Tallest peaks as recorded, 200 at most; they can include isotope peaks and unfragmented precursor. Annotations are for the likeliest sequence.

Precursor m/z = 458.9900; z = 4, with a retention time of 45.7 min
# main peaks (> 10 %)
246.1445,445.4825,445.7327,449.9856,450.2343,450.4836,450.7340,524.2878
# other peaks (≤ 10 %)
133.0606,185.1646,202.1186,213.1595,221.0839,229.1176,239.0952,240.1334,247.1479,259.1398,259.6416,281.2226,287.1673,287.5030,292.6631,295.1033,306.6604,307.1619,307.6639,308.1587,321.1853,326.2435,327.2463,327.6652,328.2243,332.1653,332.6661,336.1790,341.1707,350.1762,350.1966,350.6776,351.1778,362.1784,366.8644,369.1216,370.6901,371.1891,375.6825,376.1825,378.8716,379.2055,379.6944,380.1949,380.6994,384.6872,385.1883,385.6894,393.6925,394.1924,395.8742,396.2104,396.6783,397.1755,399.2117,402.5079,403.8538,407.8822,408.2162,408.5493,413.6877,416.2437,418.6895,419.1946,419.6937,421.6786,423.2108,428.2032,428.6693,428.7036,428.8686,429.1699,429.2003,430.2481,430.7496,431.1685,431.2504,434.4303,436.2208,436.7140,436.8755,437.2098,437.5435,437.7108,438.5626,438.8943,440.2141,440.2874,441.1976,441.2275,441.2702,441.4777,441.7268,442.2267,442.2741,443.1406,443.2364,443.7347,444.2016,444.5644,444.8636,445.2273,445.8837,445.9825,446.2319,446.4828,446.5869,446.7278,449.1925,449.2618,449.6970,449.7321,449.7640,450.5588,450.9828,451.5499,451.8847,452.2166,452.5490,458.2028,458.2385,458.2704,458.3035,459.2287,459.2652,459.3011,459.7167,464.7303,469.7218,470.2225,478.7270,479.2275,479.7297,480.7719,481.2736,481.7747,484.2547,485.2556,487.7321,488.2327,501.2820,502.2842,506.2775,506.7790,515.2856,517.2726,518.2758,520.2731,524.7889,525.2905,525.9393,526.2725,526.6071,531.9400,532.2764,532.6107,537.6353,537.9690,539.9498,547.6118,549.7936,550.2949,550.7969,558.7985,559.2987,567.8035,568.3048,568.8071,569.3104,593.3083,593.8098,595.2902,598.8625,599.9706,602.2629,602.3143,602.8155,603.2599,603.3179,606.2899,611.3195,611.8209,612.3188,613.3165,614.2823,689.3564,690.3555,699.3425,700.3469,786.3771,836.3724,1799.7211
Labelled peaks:
240.1334	b_2
287.1673	y_7+++
287.5030	y_7+++ 13C
306.6604	b_5++
307.1619	b_5++ 13C
307.6639	b_5++ 13C2
341.1707	b_6-H2O++
350.1762	b_6++
350.6776	b_6++ 13C
351.1778	b_6++ 13C2
378.8716	y_10+++
379.2055	y_10+++ 13C
384.6872	b_7-H2O++
385.1883	b_7-H2O++ 13C
385.6894	b_7-H2O++ 13C2
393.6925	b_7++
394.1924	b_7++ 13C
399.2117	y_3
407.8822	y_11+++
408.2162	y_11+++ 13C
408.5493	y_11+++ 13C2
428.2032	b_8-H2O++
428.7036	b_8-H2O++ 13C
430.2481	y_7++
430.7496	y_7++ 13C
431.2504	y_7++ 13C2
437.2098	b_8++
437.7108	b_8++ 13C
478.7270	b_9-H2O++
479.2275	b_9-H2O++ 13C
479.7297	b_9-H2O++ 13C2
480.7719	y_8++
481.2736	y_8++ 13C
481.7747	y_8++ 13C2
484.2547	b_4
485.2556	b_4 13C
487.7321	b_9++
515.2856	y_9-H2O++
524.2878	y_9++
524.7889	y_9++ 13C
525.2905	y_9++ 13C2
531.9400	y_14+++
532.2764	y_14+++ 13C
532.6107	y_14+++ 13C2
558.7985	y_10-H2O++
559.2987	y_10-H2O++ 13C
567.8035	y_10++
568.3048	y_10++ 13C
568.8071	y_10++ 13C2
569.3104	y_10++ 13C3
595.2902	b_5-NH3
602.3143	y_11-H2O++
602.8155	y_11-H2O++ 13C
603.3179	y_11-H2O++ 13C2
611.3195	y_11++
611.8209	y_11++ 13C
612.3188	y_11++ 13C2
699.3425	b_6
700.3469	b_6 13C
786.3771	b_7
First choice: (-17.03)-QKPFQSSSTPLHLSHR
Chance of being right: 90%
Modified residues: cyclisation to pyroglutamate on the N-terminus
Molecular formula: C81H125N25O24
Mass error: -1.1 ppm
Matched intensity: 21%
Protein match: WD repeat and HMG-box DNA-binding protein 1 (Wdhd1, P59328)
Position in protein: 423-438
Taxon: Mus musculus

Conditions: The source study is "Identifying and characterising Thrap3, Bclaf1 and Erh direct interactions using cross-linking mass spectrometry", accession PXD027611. Derived from Mus musculus. The sample: strain: mouse embryonic stem cells; material: nuclear extract; treatment: DSSO cross-linking; extract: anti-ARID1A immunoprecipitation, high-pH reversed-phase fractionated. The enzyme used for digestion was trypsin. MS instrument: Orbitrap Fusion Lumos | fragmentation: CID.